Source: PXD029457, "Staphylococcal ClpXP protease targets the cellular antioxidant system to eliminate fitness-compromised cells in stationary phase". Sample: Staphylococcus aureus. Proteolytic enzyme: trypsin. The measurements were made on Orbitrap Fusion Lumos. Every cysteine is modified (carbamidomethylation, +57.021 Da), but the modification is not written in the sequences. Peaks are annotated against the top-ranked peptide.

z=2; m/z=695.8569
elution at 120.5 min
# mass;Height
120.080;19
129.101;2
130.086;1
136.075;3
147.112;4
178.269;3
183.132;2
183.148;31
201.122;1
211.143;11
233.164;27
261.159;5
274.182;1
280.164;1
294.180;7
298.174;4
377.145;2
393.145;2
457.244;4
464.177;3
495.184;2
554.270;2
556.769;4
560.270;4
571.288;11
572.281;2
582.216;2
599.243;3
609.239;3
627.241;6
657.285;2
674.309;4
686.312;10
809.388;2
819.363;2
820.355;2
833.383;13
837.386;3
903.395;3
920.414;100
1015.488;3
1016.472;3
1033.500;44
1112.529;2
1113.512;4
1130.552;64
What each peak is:
m/z 147.11: y1 +K
m/z 294.18: y2 +F
m/z 457.24: y3 +Y
m/z 571.29: y4 +N
m/z 686.31: y5 +D
m/z 833.38: y6 +F
m/z 920.41: y7 +S
m/z 1033.50: y8 +L
m/z 1130.55: y9 +P
m/z 261.16: b2 +LF
m/z 129.10: y1-H2O
m/z 130.09: y1-NH3
m/z 903.40: y7-NH3
m/z 1015.49: y8-H2O
m/z 1016.47: y8-NH3
m/z 1112.53: y9-H2O
m/z 556.77: y9-H2O 2+
m/z 233.16: a2
m/z 183.15: PL-CO internal
m/z 201.12: LS internal
m/z 211.14: PL internal
m/z 280.16: PLS-H2O internal
m/z 298.17: PLS internal
m/z 377.15: FDN internal
m/z 464.18: SFDN internal
m/z 560.27: PLSFD internal
m/z 674.31: PLSFDN internal
m/z 120.08: Imm-F
m/z 136.08: Imm-Y
Sequences that fit:
1) LFPLSFDNYFK | near certain
Calculated mass: 1389.6969 Da
Cleavages seen: 9 of 10
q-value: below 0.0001
Protein match: Putative formate dehydrogenase SAV2309 (SAV2309, Q931G2)
Taxon: Staphylococcus aureus
Precursor neutral mass: 1389.699 Da
Order taken from the database: L1-F2